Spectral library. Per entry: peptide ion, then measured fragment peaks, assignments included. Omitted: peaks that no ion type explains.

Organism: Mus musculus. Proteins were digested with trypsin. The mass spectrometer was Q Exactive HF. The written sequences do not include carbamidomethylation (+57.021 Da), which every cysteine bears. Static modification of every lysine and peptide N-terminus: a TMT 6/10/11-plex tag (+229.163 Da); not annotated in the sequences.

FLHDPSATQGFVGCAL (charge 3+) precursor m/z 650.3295
m/z: 120.081 RelativeIntensity: 0.67 annotation: F immonium
m/z: 132.102 RelativeIntensity: 0.15 annotation: y1
m/z: 133.043 RelativeIntensity: 0.16 annotation: C(cam) immonium
m/z: 157.097 RelativeIntensity: 0.06 annotation: int(VG)
m/z: 167.081 RelativeIntensity: 0.05 annotation: int(PS-H2O)
m/z: 185.092 RelativeIntensity: 0.06 annotation: int(PS)
m/z: 186.087 RelativeIntensity: 0.06 annotation: int(QG)
m/z: 203.139 RelativeIntensity: 0.16 annotation: y2
m/z: 212.103 RelativeIntensity: 0.07 annotation: int(TQ-H2O)
m/z: 213.087 RelativeIntensity: 0.05 annotation: int(DP)
m/z: 218.060 RelativeIntensity: 0.09 annotation: int(GC)
m/z: 230.113 RelativeIntensity: 0.07 annotation: int(TQ)
m/z: 230.170 RelativeIntensity: 0.83 annotation: cleaved tag
m/z: 287.135 RelativeIntensity: 0.05 annotation: int(TQG)
m/z: 314.194 RelativeIntensity: 0.07 annotation: b3++
m/z: 371.708 RelativeIntensity: 0.39 annotation: b4++
m/z: 377.238 RelativeIntensity: 0.21 annotation: b1
m/z: 420.233 RelativeIntensity: 0.10 annotation: b5++
m/z: 454.745 RelativeIntensity: 0.25 annotation: b6-H2O++
m/z: 463.750 RelativeIntensity: 0.26 annotation: b6++
m/z: 490.263 RelativeIntensity: 0.16 annotation: b7-H2O++
m/z: 490.323 RelativeIntensity: 0.28 annotation: b2
m/z: 499.269 RelativeIntensity: 0.09 annotation: b7++
m/z: 540.787 RelativeIntensity: 0.55 annotation: b8-H2O++
m/z: 542.257 RelativeIntensity: 0.08 annotation: int(PSATQG)
m/z: 549.793 RelativeIntensity: 0.08 annotation: b8++
m/z: 599.386 RelativeIntensity: 0.08 annotation: a3
m/z: 604.816 RelativeIntensity: 0.12 annotation: b9-H2O++
m/z: 613.822 RelativeIntensity: 0.14 annotation: b9++
m/z: 627.382 RelativeIntensity: 0.20 annotation: b3
m/z: 633.327 RelativeIntensity: 0.12 annotation: b10-H2O++
m/z: 633.821 RelativeIntensity: 0.06 annotation: b10-NH3++
m/z: 642.333 RelativeIntensity: 0.41 annotation: b10++
m/z: 742.408 RelativeIntensity: 1.00 annotation: b4
m/z: 997.529 RelativeIntensity: 0.08 annotation: b7
Confidence in the match: 99%